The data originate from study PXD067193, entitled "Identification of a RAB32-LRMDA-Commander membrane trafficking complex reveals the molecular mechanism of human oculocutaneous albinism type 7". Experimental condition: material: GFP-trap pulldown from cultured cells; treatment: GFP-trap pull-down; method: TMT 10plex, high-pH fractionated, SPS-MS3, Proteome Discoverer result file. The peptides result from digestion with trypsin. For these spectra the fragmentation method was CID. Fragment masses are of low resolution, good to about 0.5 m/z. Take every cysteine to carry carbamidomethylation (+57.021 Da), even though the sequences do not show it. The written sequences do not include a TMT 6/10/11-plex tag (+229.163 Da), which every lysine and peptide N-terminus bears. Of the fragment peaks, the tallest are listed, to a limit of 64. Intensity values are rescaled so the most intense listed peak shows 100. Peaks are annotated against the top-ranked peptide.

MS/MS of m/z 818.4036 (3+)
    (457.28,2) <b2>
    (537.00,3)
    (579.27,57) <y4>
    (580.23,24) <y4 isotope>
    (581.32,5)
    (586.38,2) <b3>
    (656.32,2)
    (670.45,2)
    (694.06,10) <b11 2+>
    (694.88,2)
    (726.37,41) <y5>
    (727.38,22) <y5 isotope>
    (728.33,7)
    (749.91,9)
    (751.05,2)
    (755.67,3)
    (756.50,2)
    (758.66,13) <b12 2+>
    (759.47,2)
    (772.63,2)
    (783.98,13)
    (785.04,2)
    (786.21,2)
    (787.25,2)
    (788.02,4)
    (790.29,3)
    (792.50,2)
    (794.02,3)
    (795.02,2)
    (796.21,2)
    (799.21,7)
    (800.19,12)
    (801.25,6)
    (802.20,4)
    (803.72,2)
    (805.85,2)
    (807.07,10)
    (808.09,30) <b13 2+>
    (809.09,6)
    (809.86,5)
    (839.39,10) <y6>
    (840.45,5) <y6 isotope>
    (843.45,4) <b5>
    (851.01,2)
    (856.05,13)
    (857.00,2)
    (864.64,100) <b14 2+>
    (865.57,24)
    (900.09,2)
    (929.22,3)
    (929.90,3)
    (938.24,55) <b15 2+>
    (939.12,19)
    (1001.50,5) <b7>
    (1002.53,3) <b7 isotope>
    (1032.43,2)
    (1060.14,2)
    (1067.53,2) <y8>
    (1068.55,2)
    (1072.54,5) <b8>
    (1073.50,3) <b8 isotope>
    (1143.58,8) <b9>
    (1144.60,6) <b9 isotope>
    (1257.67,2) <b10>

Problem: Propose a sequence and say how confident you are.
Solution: QVEEQSAAANEEVLFPFCR 99%